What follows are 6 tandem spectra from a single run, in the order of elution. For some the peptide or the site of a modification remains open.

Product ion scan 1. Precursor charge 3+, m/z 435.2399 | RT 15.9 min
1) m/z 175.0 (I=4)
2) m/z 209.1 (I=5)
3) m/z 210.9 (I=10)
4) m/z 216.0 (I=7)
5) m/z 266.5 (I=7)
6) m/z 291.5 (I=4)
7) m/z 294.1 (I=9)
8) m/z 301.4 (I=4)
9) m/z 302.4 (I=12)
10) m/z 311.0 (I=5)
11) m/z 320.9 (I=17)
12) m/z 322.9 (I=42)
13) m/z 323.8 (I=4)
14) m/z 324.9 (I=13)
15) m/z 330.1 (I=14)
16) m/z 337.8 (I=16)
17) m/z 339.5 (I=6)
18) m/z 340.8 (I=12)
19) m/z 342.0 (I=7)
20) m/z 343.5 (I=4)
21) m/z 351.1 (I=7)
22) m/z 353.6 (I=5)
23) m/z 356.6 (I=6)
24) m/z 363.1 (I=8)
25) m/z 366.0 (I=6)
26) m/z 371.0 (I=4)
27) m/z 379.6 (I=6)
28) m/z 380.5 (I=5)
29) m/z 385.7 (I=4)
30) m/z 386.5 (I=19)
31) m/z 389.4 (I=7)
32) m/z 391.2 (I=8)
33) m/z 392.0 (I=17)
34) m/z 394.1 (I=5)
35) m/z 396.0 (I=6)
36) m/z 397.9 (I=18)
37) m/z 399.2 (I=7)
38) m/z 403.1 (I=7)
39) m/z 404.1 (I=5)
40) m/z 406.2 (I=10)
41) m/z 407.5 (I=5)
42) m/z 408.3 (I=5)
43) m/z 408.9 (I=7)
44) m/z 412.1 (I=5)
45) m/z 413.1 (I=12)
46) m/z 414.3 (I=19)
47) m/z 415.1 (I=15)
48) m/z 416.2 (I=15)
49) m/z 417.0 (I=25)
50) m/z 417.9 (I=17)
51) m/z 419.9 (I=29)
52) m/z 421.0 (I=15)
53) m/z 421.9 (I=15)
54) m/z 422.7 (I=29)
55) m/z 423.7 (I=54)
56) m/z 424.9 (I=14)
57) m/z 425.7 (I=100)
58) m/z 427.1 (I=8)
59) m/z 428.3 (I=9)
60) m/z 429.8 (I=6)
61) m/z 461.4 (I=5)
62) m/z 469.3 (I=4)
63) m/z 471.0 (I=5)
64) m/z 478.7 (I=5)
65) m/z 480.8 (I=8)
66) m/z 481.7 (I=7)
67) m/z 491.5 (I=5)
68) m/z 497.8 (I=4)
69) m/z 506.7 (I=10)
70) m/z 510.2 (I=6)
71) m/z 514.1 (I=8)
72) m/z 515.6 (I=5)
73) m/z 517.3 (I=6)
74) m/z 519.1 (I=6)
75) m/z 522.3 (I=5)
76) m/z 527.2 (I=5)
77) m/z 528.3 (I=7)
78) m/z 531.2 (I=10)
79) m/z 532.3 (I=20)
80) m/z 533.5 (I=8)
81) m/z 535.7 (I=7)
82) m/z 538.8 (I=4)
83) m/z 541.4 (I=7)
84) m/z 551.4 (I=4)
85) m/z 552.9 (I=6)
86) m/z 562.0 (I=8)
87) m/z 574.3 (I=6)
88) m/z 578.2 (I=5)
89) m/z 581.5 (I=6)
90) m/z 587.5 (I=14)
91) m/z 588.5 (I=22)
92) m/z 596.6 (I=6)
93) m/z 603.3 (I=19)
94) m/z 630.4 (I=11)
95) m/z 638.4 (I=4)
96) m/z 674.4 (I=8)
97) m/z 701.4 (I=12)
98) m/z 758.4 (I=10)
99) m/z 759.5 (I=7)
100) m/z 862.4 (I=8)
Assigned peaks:
ion	m/z
y5	532.3
y6 +A	603.3
y6^2	302.4
y7 +A	674.4
y7^2	337.8
y9^2 +AV	422.7
y12^2 +AME	588.5
b5	531.2
b6 +V	630.4
b7 +A	701.4
y5 13C	533.5
Peptide matches: {"KAMEAVAAQ(deam)GKAK": "80%"}

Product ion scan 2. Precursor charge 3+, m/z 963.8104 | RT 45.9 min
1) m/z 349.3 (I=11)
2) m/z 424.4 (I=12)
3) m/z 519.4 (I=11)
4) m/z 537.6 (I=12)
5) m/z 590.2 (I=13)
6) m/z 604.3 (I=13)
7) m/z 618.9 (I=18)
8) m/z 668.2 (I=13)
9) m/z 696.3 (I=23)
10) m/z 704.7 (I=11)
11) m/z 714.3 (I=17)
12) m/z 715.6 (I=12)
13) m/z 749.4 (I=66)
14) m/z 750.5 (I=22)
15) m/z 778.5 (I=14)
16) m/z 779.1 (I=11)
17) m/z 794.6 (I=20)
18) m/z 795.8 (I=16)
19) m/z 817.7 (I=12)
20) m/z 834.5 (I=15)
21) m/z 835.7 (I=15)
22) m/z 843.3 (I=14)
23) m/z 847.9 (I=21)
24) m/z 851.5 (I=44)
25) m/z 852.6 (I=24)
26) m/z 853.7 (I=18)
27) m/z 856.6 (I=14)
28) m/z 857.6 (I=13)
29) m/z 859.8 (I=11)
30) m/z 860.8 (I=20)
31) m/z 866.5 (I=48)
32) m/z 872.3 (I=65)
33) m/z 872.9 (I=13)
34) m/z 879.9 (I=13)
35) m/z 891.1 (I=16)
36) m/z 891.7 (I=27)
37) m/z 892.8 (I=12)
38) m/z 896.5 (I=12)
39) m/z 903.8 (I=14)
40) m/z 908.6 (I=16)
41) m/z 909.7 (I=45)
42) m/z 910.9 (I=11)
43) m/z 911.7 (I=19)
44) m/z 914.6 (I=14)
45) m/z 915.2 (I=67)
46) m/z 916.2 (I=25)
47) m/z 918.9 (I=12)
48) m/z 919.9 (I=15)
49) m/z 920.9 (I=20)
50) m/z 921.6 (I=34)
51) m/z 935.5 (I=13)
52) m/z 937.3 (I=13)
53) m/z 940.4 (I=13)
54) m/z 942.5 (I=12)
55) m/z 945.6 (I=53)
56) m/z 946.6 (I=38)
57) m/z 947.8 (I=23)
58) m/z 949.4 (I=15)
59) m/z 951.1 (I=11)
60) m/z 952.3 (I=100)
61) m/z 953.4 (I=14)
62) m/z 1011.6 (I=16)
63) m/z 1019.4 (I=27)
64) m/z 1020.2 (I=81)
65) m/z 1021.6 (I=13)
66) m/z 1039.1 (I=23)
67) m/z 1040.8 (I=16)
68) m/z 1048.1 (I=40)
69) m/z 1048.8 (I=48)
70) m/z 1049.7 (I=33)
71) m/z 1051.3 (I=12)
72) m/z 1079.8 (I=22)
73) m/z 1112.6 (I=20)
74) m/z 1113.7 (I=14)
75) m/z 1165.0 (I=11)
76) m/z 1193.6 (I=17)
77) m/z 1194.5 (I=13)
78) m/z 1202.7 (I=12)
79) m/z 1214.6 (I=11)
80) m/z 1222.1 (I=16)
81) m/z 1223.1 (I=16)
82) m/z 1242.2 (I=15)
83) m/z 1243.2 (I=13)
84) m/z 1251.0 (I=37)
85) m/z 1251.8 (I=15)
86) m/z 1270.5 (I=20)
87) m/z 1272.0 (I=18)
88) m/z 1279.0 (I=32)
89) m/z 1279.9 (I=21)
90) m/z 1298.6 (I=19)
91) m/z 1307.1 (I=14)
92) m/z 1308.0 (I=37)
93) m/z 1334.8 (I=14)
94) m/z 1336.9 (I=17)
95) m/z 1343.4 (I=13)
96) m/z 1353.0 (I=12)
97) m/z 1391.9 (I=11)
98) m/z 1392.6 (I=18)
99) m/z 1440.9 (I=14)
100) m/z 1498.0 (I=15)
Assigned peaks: -
Peptide matches: none found

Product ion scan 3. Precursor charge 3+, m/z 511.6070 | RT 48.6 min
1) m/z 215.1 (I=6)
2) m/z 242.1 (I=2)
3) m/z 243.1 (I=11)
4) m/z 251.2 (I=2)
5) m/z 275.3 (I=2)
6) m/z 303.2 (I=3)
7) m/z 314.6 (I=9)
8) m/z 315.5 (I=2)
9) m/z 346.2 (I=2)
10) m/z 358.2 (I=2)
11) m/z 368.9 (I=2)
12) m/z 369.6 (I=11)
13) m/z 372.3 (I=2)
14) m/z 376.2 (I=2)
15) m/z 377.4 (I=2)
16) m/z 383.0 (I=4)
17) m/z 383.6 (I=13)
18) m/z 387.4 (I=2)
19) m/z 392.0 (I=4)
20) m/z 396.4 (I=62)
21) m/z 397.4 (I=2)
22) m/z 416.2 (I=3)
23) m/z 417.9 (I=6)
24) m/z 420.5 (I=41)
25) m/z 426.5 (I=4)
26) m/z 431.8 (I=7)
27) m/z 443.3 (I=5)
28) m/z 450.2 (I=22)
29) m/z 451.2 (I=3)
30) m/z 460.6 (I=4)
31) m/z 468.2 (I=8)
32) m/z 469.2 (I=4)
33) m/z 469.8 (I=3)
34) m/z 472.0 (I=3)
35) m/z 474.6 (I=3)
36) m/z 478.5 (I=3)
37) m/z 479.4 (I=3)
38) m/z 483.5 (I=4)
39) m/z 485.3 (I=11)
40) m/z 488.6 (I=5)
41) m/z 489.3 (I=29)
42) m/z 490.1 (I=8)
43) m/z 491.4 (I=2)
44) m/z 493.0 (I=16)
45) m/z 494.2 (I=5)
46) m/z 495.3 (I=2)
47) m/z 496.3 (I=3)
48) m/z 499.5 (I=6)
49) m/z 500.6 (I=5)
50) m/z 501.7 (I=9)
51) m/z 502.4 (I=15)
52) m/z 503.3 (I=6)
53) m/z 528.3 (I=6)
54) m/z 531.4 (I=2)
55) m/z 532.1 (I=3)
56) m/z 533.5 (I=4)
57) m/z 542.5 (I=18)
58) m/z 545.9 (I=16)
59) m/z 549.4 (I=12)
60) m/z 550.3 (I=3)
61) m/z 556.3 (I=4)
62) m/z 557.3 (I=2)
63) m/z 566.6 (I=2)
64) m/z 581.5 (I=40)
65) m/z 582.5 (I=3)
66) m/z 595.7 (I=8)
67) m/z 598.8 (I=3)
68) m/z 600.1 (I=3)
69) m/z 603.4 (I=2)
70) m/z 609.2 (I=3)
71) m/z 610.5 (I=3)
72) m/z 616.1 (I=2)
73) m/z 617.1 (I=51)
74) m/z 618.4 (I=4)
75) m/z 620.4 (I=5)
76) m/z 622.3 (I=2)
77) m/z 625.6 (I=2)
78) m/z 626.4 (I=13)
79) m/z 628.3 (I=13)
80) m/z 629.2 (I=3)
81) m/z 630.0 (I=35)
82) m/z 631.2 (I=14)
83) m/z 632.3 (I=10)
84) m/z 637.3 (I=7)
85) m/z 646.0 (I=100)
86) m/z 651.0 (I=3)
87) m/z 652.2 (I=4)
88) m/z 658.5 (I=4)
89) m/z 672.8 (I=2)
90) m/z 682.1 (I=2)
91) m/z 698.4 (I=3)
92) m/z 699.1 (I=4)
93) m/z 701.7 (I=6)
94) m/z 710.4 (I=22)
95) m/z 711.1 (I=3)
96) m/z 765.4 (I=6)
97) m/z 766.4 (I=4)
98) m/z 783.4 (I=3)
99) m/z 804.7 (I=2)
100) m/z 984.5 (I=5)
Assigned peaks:
ion	m/z
y3 +AGR	303.2
y4 +F	450.2
y5 +V	549.4
y6 +A	620.4
y9^2 +GDK(cam)	489.3
y10^2 +L	545.9
y11^2 +A	581.5
y12^2 +E	646.0
b2 +IE	243.1
b3 +E	372.3
b4 +A	443.3
b5 +L	556.3
b9	984.5
b9^2	493.0
b10^2 +V	542.5
y13^2 or b7-18	710.4
y4 13C	451.2
y5 13C	550.3
b5 13C	557.3
Peptide matches: {"IEEALGDK(cam)AVFAGR": "65%", "IEEALGD(cam)KAVFAGR": "10%"}

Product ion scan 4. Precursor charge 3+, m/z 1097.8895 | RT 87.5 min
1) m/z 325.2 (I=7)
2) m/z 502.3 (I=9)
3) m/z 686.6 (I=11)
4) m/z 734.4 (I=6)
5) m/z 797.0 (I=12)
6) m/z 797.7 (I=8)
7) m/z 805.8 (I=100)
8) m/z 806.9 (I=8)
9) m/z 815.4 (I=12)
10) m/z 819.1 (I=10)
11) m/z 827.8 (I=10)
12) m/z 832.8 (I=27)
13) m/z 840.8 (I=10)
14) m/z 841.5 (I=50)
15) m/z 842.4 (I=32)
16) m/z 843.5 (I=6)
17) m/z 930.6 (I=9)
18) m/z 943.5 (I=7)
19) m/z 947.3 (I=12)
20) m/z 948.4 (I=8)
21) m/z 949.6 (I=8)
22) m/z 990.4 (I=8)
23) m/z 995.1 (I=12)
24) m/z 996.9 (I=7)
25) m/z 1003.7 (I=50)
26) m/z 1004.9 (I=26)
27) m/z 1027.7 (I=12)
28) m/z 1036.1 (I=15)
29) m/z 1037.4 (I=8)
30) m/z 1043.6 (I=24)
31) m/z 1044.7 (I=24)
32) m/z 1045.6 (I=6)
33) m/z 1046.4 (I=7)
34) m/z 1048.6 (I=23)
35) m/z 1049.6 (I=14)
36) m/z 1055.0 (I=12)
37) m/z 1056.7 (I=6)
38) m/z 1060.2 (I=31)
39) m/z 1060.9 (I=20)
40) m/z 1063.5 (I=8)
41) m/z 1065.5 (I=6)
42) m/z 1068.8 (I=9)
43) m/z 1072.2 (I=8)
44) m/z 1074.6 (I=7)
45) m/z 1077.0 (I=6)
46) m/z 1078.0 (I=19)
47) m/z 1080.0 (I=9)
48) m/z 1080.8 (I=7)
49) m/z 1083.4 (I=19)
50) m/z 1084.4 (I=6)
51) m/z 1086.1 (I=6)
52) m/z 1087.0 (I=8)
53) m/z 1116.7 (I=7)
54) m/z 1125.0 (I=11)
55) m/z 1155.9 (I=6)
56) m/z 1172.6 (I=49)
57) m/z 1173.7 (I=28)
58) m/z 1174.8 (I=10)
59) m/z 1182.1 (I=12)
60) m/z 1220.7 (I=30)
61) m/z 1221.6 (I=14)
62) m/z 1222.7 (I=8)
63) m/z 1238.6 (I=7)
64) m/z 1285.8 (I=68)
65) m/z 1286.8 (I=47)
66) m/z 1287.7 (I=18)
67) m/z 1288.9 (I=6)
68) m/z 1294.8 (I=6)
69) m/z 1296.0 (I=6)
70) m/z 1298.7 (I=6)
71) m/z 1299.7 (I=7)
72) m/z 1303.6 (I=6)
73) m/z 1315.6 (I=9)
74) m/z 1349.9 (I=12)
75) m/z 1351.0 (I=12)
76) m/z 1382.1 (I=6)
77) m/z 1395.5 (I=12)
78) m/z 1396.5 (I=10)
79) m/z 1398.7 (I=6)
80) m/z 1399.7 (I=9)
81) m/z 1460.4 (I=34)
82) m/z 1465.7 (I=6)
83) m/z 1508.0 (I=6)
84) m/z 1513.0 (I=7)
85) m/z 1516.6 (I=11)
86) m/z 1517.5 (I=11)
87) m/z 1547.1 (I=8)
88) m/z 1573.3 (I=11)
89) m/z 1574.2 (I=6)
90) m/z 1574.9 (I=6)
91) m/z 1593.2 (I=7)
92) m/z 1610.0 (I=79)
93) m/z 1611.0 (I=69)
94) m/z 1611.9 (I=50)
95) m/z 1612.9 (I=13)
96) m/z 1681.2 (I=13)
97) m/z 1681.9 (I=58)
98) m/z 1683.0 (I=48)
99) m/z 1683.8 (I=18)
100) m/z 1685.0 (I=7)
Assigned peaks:
ion	m/z
y4	502.3
y6 +AL	686.6
y7 +E	815.4
y9 +NN	1043.6
y10 +E	1172.6
y11 +L	1285.8
y12 +I	1398.7
y13 +N	1513.0
y14 +P	1610.0
y14^2	805.8
y15 +A	1681.2
y19^2	1036.1
y25^2	1315.6
y28^2 +GKD	1465.7
y29^2 +Y	1547.1
b7	734.4
b20^2	1003.7
b21^2 +L	1060.9
b22^2 +E	1125.0
b23^2 +N	1182.1
b25^2 +NE	1303.6
b28^2 +ALE	1460.4
b30^2 +LL	1573.3
b20-18^2	995.1
b25-18^2	1294.8
b29-18^2	1508.0
b16-18^2 or y7-18	797.7
y10 13C	1173.7
y11 13C	1286.8
Peptide matches: {"AKYGKDATN(deam)VGDEGGFAPNILENNEALELLK": "60%", "AKYGKDATNVGDEGGFAPN(deam)ILENNEALELLK": "5%", "AKYGKDATNVGDEGGFAPNILENNEALELLK with an M+1 precursor": "5%"}

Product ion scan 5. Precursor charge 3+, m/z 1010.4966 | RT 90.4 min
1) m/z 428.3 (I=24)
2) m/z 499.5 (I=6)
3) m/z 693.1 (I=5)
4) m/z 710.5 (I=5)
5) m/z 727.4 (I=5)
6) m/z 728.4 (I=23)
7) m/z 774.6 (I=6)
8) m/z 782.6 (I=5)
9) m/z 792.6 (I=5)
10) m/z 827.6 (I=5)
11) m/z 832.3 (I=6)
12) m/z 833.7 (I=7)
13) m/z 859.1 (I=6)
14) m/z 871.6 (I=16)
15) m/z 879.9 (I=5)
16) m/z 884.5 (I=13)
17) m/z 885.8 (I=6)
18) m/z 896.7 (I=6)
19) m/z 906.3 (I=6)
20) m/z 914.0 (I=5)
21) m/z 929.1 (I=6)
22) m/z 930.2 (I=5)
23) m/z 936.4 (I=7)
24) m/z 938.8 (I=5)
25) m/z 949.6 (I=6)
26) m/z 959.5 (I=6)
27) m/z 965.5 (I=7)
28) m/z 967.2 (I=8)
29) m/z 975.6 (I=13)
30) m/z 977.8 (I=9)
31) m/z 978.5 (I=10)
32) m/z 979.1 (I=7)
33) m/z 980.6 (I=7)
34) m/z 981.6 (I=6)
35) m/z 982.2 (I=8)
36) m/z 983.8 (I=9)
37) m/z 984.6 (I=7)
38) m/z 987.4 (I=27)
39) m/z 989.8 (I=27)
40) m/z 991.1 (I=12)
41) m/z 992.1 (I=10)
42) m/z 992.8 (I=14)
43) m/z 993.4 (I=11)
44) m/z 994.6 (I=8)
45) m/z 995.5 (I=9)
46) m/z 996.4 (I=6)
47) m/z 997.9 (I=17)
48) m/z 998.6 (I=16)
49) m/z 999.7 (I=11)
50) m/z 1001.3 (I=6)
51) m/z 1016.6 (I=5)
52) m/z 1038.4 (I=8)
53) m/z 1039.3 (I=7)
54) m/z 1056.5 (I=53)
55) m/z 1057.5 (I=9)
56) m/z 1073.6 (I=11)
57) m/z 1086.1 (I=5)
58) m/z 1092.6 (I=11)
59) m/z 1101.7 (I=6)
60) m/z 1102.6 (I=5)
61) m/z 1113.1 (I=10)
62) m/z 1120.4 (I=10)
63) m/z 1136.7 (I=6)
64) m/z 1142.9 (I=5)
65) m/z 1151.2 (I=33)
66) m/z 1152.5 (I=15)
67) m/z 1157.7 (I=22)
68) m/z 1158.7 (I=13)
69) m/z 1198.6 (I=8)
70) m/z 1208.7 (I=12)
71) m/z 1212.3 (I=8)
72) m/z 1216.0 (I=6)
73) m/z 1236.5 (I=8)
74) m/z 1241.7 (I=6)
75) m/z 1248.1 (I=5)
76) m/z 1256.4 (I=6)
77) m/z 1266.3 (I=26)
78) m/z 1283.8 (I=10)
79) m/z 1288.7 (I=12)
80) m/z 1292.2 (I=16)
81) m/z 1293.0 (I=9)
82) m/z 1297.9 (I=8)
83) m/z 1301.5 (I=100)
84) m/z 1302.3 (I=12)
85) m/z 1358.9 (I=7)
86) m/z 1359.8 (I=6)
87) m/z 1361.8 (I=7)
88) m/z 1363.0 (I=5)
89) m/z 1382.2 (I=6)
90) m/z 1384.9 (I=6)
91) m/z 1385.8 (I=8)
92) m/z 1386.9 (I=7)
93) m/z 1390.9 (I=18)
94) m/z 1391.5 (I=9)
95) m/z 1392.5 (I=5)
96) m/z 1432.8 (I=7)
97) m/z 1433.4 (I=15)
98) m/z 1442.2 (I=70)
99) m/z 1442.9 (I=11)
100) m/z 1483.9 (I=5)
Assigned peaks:
ion	m/z
y5	499.5
y7 +ND	728.4
y9 +GV	884.5
y11 +GD	1056.5
y12 +T	1157.7
y13 +M	1288.7
y19^2	991.1
b15^2	871.6
b17^2 +MT	987.4
b19^2 +GD	1073.6
b21^2 +GV	1151.2
b22^2 +N	1208.7
b23^2 +D	1266.3
b26^2 +APA	1385.8
b27^2 +L	1442.2
b17-18^2	978.5
b27-18^2	1433.4
y4 or b4	428.3
y24^2 or b24^2	1301.5
y11 13C	1057.5
y12 13C	1158.7
Peptide matches: {"SKIVEYLQ(deam)SYDEITAMTGDGVNDAPALK": "85%"}
Precursor mass error: +3.1 ppm
Order not shown by the fragments: S1-S9, Y10-A15, G18-D19, G20-V21, A24-A26

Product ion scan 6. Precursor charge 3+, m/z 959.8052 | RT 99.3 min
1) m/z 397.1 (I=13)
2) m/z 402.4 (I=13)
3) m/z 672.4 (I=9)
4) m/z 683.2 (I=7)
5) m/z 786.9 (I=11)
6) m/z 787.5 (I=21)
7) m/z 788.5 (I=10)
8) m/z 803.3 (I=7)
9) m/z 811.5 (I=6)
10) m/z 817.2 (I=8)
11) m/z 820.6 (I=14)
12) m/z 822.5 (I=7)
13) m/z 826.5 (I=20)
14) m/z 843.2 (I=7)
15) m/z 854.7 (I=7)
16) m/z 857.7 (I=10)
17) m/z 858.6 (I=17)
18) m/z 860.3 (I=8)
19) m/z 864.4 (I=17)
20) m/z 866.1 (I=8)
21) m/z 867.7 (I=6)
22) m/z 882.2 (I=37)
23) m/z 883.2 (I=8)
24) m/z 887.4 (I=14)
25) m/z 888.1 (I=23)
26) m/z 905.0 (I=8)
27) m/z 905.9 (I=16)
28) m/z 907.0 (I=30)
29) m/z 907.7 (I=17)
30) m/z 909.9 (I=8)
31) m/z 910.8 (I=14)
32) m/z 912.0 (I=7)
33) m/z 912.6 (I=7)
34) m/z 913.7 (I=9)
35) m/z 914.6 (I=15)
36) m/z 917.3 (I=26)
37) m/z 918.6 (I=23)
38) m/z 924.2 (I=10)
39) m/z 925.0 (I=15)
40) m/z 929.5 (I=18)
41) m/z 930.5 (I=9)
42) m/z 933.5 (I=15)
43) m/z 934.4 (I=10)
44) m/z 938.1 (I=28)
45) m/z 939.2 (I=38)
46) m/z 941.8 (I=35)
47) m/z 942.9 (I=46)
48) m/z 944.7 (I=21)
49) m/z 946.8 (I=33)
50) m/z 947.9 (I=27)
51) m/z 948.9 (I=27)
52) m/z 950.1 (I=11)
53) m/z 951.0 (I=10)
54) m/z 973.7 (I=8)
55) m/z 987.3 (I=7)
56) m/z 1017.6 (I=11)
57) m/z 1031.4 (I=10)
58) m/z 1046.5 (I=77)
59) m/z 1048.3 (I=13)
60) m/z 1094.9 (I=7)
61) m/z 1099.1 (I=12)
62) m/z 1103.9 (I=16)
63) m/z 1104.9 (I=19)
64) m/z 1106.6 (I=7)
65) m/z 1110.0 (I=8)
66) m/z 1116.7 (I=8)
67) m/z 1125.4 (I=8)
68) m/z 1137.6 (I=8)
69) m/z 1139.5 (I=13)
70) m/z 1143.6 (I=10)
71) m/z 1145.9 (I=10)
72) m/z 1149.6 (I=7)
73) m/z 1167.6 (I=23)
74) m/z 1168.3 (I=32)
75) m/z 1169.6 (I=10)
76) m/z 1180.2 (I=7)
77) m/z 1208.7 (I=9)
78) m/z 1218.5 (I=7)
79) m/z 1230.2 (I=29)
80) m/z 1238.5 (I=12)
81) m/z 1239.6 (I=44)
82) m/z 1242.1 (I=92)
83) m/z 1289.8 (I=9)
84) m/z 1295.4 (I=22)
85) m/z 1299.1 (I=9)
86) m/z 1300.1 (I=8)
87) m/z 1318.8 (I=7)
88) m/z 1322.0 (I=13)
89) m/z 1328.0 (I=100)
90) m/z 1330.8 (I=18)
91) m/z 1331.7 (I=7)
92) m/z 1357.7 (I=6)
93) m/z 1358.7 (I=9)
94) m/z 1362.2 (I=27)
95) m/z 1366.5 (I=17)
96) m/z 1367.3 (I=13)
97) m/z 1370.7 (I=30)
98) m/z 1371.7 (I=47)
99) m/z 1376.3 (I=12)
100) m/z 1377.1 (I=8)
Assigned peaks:
ion	m/z
y4	402.4
y14^2	817.2
y15^2 +M	882.2
y17^2 +GA	946.8
y19^2 +AQ	1046.5
y20^2 +D	1103.9
y22^2 +GA	1167.6
y26^2	1370.7
b4	397.1
b7 +FGA	672.4
b20^2	1017.6
b23^2 +RND(cam)	1238.5
b24^2 +I	1295.4
b25^2 +A	1330.8
b26^2 +A	1366.5
y7-18 or b23^3	826.5
b18^2 or b25^3	887.4
Peptide matches: {"HSGDFGADAQGAMSKALELFRND(cam)IAAK": "30%", "HSGDFGADAQGAM(cam)SKALELFRNDIAAK": "25%", "HSGDFGADAQGAMSK(cam)ALELFRNDIAAK": "15%"}

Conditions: Sample species: Mus musculus. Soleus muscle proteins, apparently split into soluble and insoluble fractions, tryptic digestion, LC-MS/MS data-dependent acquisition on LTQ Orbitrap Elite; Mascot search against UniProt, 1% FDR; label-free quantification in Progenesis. The proteins had been digested by trypsin. Instrument: LTQ Orbitrap Elite, CID. MS2 resolution: low (0.5 m/z tolerance).